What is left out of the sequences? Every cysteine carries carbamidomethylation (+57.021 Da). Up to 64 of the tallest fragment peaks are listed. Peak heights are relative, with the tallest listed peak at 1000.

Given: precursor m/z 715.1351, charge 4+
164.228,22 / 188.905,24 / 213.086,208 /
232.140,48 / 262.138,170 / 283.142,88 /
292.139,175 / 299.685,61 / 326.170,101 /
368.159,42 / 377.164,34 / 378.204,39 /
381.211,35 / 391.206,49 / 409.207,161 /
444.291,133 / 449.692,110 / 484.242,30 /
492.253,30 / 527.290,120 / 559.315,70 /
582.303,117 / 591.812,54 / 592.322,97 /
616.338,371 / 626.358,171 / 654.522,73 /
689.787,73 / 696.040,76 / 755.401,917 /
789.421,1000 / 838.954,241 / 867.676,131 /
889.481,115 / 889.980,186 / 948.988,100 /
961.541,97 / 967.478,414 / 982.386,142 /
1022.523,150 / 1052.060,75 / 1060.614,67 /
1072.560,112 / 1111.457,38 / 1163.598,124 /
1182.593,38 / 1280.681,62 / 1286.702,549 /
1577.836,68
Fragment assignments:
213.086,int(PD)
232.140,y2
292.139,int(PGH)
326.170,int(VEP)
378.204,b7^2
391.206,int(VPGH)
444.291,y4
484.242,b9^2
527.290,b5
559.315,y5
582.303,b11-H2O^2
616.338,y6
626.358,b6
755.401,b7
789.421,y15^2
838.954,y16^2
889.481,y17^2
889.980,y17^2 isotope
948.988,b18^2
961.541,y9
967.478,b9
1022.523,b19^2
1052.060,y20^2
1060.614,y10
1163.598,b11-H2O
1280.681,b12
1286.702,y12
1577.836,y15
Putative peptide: AGRIEVEPDLTVPGHPEVFVVGDLVGR
Conf.: 99%
Monoisotopic mass: 2856.5134 Da; Mass error: -0.7 ppm; Share of listed intensity explained: 78%; Bonds covered: 15 of 26

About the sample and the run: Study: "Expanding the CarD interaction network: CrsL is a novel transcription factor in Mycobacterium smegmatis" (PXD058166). organism=Mycolicibacterium smegmatis. The sample: material: cells; genotype: ApeB-FLAG; treatment: anhydrotetracycline induction; dose: 10 ng/mL anhydrotetracycline; time: stationary phase (24 h); medium: Middlebrook 7H9 with 0.2% glycerol and 0.05% Tween 80; extract: anti-FLAG immunoprecipitation eluate. The protease here was trypsin. Fragmentation: HCD; instrument: Orbitrap Fusion Lumos.